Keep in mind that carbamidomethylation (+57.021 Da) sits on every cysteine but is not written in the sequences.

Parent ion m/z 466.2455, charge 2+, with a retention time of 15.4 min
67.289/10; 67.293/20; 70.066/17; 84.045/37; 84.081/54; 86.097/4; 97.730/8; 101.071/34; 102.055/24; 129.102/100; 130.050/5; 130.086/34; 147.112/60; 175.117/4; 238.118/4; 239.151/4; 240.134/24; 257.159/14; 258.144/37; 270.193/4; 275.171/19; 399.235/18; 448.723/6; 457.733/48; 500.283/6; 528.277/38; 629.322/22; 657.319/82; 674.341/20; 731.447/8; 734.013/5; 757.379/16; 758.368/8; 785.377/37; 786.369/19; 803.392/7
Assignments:
147.112,y1 +K
275.171,y2 +Q
270.193,b2 +RI
399.235,b3 +E
528.277,b4 +E
657.319,b5 +E
785.377,b6 +Q
129.102,y1-18
130.086,y1-17
257.159,y2-18
258.144,y2-17
757.379,y6-18
500.283,a4
629.322,a5
457.733,p-17(2+)
84.045,imm E-18
84.081,imm K-17
86.097,imm L/I
101.071,imm Q
102.055,imm E
Hits:
1. RIEEEQK, good
Modified residues: none
Precursor mass error: -0.7 ppm
Cleavages seen: 5 of 6
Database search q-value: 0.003

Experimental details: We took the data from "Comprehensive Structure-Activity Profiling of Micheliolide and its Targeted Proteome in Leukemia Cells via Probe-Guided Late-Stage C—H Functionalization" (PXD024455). Sample source (organism): Homo sapiens. Experimental condition: strain: M9-ENL1; material: cell lysate; extract: neutravidin pull-down with biotinylated micheliolide probe. Enzyme used for proteolysis: trypsin. MS2 spectra: HCD, acquired on Q Exactive Plus.